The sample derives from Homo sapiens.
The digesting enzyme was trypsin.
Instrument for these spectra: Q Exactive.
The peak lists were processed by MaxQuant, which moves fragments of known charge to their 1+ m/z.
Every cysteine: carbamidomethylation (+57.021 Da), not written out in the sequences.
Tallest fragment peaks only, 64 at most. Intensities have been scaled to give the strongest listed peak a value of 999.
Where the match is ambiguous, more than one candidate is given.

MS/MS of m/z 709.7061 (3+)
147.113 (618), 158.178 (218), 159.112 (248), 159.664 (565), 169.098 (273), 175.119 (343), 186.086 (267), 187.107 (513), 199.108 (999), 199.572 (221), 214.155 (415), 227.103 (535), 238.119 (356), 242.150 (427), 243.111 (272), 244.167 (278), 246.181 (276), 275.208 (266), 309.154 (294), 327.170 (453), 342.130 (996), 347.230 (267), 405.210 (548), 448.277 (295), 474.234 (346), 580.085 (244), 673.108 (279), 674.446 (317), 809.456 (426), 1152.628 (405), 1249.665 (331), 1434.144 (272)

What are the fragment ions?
{"y(1) +K": 147.113, "y(2) +V": 246.181, "y(3) +T": 347.230, "y(4) +T": 448.277, "y(6) +IL": 674.446, "y(11)": 1249.665, "b(2) +QL": 242.150, "b(3) +Y": 405.210, "a(2)": 214.155, "internal PED": 342.130, "internal PASAF": 474.234}

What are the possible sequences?
QLYPASAFPEDFSILTTVK 99%